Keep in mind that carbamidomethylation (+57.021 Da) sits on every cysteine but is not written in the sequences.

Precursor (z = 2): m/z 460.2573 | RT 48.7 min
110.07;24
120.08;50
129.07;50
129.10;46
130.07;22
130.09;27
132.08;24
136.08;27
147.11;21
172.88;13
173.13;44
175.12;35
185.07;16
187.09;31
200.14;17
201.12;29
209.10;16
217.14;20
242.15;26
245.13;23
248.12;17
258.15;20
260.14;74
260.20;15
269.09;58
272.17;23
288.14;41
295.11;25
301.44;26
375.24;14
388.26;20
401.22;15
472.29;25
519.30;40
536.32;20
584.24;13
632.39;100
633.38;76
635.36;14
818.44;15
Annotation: 632.39 [y5], 260.14 [a2], 129.10 [y1-H2O], 288.14 [b2], 519.30 [y4], 130.09 [y1-NH3], 147.11 [y1], 258.15 [y2-NH3], 388.26 [y3], 818.44 [y6], 401.22 [b3]
Proposed peptide: TWIMLQK
ID confidence: 0.99
Elemental formula: C43H70N10O10S | Calculated monoisotopic mass: 918.4997 Da | Mass error: +0.4 ppm | Share of listed intensity explained: 35% | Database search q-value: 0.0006

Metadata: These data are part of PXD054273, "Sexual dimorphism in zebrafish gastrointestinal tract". The sample was taken from Danio rerio. Sample conditions: material: gastrointestinal tract. The peptides result from digestion with trypsin. Acquisition: HCD on Q Exactive HF.